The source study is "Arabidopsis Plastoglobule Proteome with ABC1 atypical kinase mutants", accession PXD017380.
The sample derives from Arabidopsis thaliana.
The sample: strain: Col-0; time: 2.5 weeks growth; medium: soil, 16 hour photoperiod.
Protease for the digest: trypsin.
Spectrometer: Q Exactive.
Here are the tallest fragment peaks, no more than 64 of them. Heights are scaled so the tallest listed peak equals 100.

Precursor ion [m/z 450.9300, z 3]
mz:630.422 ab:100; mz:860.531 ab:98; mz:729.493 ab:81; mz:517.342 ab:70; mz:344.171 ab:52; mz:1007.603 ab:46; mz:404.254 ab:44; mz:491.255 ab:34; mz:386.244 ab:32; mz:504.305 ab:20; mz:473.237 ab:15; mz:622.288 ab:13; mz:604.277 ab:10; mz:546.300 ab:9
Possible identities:
1. TELFMVLIEKK [98%]
Modifications: none; Monoisotopic mass: 1349.7629 Da; Mass error: +3.9 ppm; Cleavages seen: 6 of 10; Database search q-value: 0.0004; Observed mass: 1349.768 Da
Matched peaks: [(386.244, "y3-H2O"), (404.254, "y3"), (473.237, "b4-H2O"), (491.255, "b4"), (504.305, "y8 2+"), (517.342, "y4"), (604.277, "b5-H2O"), (622.288, "b5"), (630.422, "y5"), (729.493, "y6"), (860.531, "y7"), (1007.603, "y8")]